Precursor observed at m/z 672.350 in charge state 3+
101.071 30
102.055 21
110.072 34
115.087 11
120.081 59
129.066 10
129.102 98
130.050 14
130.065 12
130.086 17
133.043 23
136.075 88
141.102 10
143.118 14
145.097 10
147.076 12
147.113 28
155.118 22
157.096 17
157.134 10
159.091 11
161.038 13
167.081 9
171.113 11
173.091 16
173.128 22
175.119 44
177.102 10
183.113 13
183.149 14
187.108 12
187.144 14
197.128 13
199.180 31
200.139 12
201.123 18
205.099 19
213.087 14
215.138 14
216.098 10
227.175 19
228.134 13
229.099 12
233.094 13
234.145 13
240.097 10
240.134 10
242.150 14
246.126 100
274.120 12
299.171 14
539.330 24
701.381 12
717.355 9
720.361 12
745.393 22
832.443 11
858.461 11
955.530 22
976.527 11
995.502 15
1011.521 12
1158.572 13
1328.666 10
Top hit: C(cam)LTALQGLYYNKELNSK
Probability: 90%
Modified residues: carbamidomethylation on C1 | Calculated mass: 2014.0194 Da | Protein match: Cohesin subunit SA-2 (STAG2, Q8N3U4) | Location: 347-363 | Organism: Homo sapiens
Fragment assignments:
101.071 30 imm(Q)
102.055 21 imm(E)
110.072 34 unknown
115.087 11 unknown
120.081 59 unknown
129.066 10 unknown
129.102 98 y1-18
130.050 14 unknown
130.065 12 unknown
130.086 17 y1-17
133.043 23 a1
136.075 88 imm(Y)
141.102 10 unknown
143.118 14 unknown
145.097 10 unknown
147.076 12 unknown
147.113 28 y1
155.118 22 unknown
157.096 17 unknown
157.134 10 unknown
159.091 11 unknown
161.038 13 unknown
167.081 9 unknown
171.113 11 unknown
173.091 16 unknown
173.128 22 unknown
175.119 44 unknown
177.102 10 unknown
183.113 13 unknown
183.149 14 unknown
187.108 12 unknown
187.144 14 unknown
197.128 13 unknown
199.180 31 unknown
200.139 12 unknown
201.123 18 unknown
205.099 19 unknown
213.087 14 unknown
215.138 14 unknown
216.098 10 unknown
227.175 19 unknown
228.134 13 unknown
229.099 12 unknown
233.094 13 unknown
234.145 13 y2
240.097 10 unknown
240.134 10 unknown
242.150 14 unknown
246.126 100 a2
274.120 12 b2
299.171 14 LQG internal
539.330 24 unknown
701.381 12 y6-17
717.355 9 unknown
720.361 12 y12-17^2
745.393 22 unknown
832.443 11 y7
858.461 11 unknown
955.530 22 unknown
976.527 11 unknown
995.502 15 y8
1011.521 12 unknown
1158.572 13 y9
1328.666 10 y11

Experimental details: The sample under study is from Homo sapiens. Conditions of this sample: material: peripheral blood mononuclear cells; treatment: inflammatory stimulation plus dexamethasone; extract: nuclear proteins; method: Q Exactive LC-MS/MS. The protein sample was treated with trypsin for digestion. The fragmentation method was HCD.